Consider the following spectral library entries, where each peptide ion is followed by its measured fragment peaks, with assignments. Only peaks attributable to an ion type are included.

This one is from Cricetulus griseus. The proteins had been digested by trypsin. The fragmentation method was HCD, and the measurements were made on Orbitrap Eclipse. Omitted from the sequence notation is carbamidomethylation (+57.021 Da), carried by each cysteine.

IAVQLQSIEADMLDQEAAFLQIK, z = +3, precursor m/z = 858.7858
185.129 | 26 = b(2)
242.150 | 23 = internal QL
244.093 | 24 = internal DQ
260.197 | 37 = y(2)
371.229 | 25 = y(3)-NH3
388.254 | 33 = y(3)
412.255 | 33 = b(4)
501.339 | 63 = y(4)
525.336 | 28 = b(5)
648.407 | 50 = y(5)
653.400 | 40 = b(6)
719.445 | 63 = y(6)
790.479 | 100 = y(7)
853.514 | 27 = b(8)
919.529 | 54 = y(8)
1030.557 | 29 = y(9)-NH3
1047.591 | 41 = y(9)
1162.606 | 91 = y(10)
1168.617 | 65 = b(11)
1275.693 | 22 = y(11)
1276.703 | 27 = y(11) M+1
Probability correct: 99%